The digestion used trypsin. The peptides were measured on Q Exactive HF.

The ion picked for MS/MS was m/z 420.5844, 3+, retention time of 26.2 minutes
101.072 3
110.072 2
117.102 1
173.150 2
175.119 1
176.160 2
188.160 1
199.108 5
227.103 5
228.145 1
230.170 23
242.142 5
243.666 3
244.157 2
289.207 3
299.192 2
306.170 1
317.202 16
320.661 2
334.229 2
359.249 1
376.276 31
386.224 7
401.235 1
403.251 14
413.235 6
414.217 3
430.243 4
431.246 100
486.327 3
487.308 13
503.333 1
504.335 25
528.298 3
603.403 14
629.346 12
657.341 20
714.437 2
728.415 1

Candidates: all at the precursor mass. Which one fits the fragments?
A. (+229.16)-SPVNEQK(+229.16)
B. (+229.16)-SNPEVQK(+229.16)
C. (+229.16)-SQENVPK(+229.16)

B, (+229.16)-SNPEVQK(+229.16). Matched b and y ions per candidate: 3 for A, 7 for B and 2 for C.

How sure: 0.99
Interpreted peaks:
101.072  immonium Q
199.108  PE-CO internal
227.103  PE internal
230.170  tag ion
244.157  y2-NH3++
289.207  a1
317.202  b1
359.249  y1-NH3
376.276  y1
403.251  a2
413.235  b2-H2O
414.217  b2-NH3
431.246  b2
486.327  y2-H2O
487.308  y2-NH3
504.335  y2
528.298  b3
603.403  y3
629.346  a4
657.341  b4
714.437  y4-H2O